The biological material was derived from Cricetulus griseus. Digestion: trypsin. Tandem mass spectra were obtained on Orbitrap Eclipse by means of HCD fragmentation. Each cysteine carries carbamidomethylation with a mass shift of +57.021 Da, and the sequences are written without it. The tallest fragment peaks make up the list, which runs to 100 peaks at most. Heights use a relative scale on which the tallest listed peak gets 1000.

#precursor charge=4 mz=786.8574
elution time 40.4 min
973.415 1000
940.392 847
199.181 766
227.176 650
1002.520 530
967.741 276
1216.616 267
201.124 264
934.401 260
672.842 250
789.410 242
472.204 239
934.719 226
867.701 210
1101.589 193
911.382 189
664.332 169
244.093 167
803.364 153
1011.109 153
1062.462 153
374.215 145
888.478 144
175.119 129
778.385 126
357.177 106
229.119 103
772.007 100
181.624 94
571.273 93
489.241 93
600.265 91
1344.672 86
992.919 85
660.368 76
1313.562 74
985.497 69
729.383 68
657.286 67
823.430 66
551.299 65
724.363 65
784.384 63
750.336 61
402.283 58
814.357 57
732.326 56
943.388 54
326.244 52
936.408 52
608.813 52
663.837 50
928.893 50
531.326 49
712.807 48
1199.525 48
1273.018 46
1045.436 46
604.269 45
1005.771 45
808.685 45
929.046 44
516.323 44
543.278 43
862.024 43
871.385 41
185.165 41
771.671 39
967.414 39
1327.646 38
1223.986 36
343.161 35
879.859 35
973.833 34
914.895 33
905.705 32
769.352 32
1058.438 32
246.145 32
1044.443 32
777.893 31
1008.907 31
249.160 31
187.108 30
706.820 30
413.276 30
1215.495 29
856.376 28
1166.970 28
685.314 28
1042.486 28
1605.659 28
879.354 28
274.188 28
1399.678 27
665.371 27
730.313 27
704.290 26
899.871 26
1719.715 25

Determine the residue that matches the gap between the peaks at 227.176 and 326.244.
The separation is 99.068, consistent with valine (V) at residue mass 99.068.

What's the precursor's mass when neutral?
3143.400 Da, i.e. (m/z − 1.00728) × 4.

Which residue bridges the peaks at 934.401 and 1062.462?
The interval measures 128.061 and matches glutamine (Q), residue mass 128.059.

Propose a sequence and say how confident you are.
1) LLVSMCQGNRDENQSVNHQMAQDDAQR, firm

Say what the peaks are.
973.415 [y25 3+]; 940.392 [y24 3+]; 199.181 [a2]; 227.176 [b2]; 934.401 [y8]; 867.701 [y22 3+]; 911.382 [y23 3+]; 244.093 [EN internal]; 803.364 [y7]; 1011.109 [y26 3+]; 1062.462 [y9]; 374.215 [y3]; 175.119 [y1]; 772.007 [y20 3+ isotope]; 489.241 [y4]; 600.265 [y10 2+]; 1313.562 [y11]; 657.286 [y11 2+]; 750.336 [y13 2+]; 732.326 [y6]; 326.244 [b3]; 1199.525 [y10]; 1045.436 [y9-NH3]; 604.269 [y5]; 871.385 [y15 2+]; 771.671 [y20 3+]; 1044.443 [y9-H2O]; 187.108 [VS internal]; 706.820 [y12 2+]; 413.276 [b4]; 730.313 [y25 4+]